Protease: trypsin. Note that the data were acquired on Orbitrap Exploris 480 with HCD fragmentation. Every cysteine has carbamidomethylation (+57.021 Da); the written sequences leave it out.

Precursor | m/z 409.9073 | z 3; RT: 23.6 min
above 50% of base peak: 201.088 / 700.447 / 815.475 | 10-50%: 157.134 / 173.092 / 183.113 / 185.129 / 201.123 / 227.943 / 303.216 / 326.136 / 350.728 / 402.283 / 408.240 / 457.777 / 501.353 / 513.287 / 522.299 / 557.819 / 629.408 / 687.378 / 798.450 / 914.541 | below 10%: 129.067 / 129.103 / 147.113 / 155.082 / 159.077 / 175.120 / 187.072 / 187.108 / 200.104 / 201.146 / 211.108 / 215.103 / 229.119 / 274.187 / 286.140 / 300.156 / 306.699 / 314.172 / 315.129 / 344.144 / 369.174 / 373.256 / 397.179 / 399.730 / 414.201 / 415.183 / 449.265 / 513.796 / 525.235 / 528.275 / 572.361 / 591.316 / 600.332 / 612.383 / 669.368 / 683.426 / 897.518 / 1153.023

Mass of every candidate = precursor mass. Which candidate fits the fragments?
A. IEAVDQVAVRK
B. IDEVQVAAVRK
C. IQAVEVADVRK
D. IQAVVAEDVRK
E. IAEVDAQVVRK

E; IAEVDAQVVRK. b and y ions matched: 12 for A, 5 for B, 4 for C, 4 for D and 16 for E.

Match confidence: 99%
Assigned peaks: y1-H2O (129.103), y1 (147.113), a2 (157.134), int(DA-CO) (159.077), int(AE-CO) (173.092), b2 (185.129), int(DA) (187.072), int(VD-CO) (187.108), int(AQ) (200.104), int(AE) (201.088), int(EV-CO) (201.123), int(EV-H2O) (211.108), int(VD) (215.103), int(EV) (229.119), int(VDA) (286.140), int(AEV) (300.156), y2 (303.216), y5-NH3++ (306.699), b3 (314.172), int(DAQ) (315.129), int(EVD-H2O) (326.136), int(EVD) (344.144), y6++ (350.728), y7-NH3++ (399.730), y3 (402.283), y7++ (408.240), int(VDAQ) (414.201), int(AEVD) (415.183), y8-NH3++ (449.265), y8++ (457.777), y4 (501.353), y9-H2O++ (513.287), y9++ (522.299), b5 (528.275), y10++ (557.819), y5-NH3 (612.383), y5 (629.408), y6-NH3 (683.426), y6 (700.447), y7-NH3 (798.450), y7 (815.475), y8-NH3 (897.518), y8 (914.541)